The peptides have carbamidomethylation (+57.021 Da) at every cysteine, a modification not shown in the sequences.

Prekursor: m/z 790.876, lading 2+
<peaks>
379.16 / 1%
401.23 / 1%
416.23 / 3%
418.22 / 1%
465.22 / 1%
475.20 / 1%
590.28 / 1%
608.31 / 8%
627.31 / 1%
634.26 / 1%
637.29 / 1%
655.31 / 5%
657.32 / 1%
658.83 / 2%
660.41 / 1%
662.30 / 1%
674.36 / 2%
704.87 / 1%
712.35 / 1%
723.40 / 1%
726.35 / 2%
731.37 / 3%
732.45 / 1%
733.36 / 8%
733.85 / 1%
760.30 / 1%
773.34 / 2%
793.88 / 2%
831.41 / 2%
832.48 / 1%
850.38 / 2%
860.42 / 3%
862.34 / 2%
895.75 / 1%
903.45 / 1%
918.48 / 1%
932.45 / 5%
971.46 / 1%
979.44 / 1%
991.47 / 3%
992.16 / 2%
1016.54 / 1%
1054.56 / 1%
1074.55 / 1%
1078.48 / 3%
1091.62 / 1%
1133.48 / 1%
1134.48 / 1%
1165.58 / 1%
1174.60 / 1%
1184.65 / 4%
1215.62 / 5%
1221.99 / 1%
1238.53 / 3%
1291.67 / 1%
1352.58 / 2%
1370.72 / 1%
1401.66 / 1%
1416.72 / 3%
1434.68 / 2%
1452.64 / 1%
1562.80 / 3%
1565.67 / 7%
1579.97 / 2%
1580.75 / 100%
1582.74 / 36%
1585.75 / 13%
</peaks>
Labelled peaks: 731.37 -> y6; 850.38 -> b7; 860.42 -> y7; 991.47 -> y8; 1078.48 -> y9; 1238.53 -> y10; 1452.64 -> y12; 1580.75 -> precursor
First choice: KTLCSMEEAINER, probability 0.70
Precursor neutral mass: 1579.737 Da

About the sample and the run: Sample organism: Homo sapiens. Protein digestion was performed with trypsin. These spectra were measured on maXis.